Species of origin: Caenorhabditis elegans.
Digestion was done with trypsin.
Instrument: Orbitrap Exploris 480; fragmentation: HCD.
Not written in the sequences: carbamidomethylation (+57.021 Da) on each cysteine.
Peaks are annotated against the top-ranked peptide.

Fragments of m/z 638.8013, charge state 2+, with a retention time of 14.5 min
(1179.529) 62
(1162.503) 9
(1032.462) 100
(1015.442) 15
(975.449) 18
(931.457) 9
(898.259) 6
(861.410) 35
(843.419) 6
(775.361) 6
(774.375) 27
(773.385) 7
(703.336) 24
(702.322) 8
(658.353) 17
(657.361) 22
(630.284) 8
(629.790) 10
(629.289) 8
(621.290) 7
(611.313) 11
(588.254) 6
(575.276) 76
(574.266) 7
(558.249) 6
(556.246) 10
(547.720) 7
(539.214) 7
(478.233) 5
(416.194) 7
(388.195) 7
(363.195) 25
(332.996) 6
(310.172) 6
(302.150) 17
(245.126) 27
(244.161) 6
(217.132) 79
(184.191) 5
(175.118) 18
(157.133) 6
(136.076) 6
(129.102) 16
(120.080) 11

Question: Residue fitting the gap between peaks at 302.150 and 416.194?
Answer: A gap of 114.044 fits asparagine (N), residue mass 114.043.

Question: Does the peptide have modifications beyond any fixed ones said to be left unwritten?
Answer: None.

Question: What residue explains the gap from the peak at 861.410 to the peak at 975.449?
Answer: The observed gap, 114.039, agrees with the residue mass of asparagine (N), 114.043.

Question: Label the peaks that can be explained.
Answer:
- y1 +R, 175.118
- y3 +ST, 363.195
- y4 +D, 478.233
- y5 +P, 575.276
- y6 +Q, 703.336
- y7 +A, 774.375
- y8 +S, 861.410
- y9 +N, 975.449
- y10 +G, 1032.462
- y11 +F, 1179.529
- b2 +PF, 245.126
- b3 +G, 302.150
- b4 +N, 416.194
- b6 +SA, 574.266
- b7 +Q, 702.322
- y5-NH3, 558.249
- y10-NH3, 1015.442
- y11-NH3, 1162.503
- b6-H2O, 556.246
- a2, 217.132
- a4, 388.195
- p-H2O++, 629.790
- p-NH3++, 630.284
- immonium F, 120.080

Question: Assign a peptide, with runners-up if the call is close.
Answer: PFGNSAQPDSTR
Match probability: 99%

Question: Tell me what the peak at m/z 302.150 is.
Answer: m/z: 302.150 | Ion: b3 | Description: the first 3 residues (PFG), charge 1+